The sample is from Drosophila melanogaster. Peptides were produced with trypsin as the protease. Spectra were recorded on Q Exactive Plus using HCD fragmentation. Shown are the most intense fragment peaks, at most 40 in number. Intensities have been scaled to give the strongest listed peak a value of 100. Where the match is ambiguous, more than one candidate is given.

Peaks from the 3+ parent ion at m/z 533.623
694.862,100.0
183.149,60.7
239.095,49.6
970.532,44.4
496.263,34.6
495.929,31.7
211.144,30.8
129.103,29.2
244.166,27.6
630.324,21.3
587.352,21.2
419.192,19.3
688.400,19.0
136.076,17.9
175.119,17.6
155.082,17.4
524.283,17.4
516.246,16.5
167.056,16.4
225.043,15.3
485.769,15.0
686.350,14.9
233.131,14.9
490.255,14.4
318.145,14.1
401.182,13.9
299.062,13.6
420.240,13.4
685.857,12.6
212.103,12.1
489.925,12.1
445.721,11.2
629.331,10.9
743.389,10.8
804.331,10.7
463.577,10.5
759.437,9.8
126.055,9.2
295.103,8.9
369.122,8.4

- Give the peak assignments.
  y13 2+ = 694.862 | a2 = 183.149 | y9 = 970.532 | y14 3+ iso1 = 496.263 | y14 3+ = 495.929 | b2 = 211.144 | y1-H2O = 129.103 | y2 = 244.166 | y5 = 587.352 | int. PGYT = 419.192 | y6 = 688.400 | Imm-Y = 136.076 | int. PG = 155.082 | int. PPGYT = 516.246 | y9 2+ = 485.769 | y13-NH3 2+ = 686.350 | int. PGY = 318.145 | y13-H2O 2+ = 685.857 | int. PN = 212.103 | b6 = 629.331 | y14 2+ = 743.389 | y13 3+ = 463.577 | y7 = 759.437

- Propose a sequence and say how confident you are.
  LPPGYTPNATTNKPK
Certainty: very high, 99%